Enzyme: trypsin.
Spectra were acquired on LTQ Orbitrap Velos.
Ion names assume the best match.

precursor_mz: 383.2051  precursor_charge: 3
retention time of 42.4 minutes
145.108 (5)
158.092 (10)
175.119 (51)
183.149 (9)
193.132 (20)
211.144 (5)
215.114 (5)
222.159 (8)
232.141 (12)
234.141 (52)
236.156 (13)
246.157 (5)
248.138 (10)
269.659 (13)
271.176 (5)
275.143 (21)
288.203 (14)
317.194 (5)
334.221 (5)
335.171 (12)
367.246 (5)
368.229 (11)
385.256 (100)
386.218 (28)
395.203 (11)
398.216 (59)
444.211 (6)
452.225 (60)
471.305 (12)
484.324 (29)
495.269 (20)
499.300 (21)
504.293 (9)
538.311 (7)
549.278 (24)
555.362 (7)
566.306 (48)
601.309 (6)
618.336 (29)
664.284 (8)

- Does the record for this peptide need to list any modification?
  Reportable modification: yes; an iTRAQ 4-plex tag on the N-terminus and phosphorylation on S3.

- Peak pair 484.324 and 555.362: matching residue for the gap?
  Gap 71.038: alanine (A), residue mass 71.037.

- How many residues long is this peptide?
  Length: 9 residues.

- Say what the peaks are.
  175.119 (y1); 288.203 (y2); 385.256 (y3); 193.132 (y3^2); 484.324 (y4); 555.362 (y5); 232.141 (b1); 664.284 (b5); 158.092 (y1-NH3); 271.176 (y2-NH3); 367.246 (y3-H2O); 368.229 (y3-NH3); 398.216 (b3-H3PO4); 495.269 (b4-H3PO4); 566.306 (b5-H3PO4); 183.149 (int. PL-CO); 211.144 (int. PL); 145.108 (tag ion)

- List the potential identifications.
  (+144.10)-SPS(+79.97)PAVPLR
Confidence in the match: high
Next best: none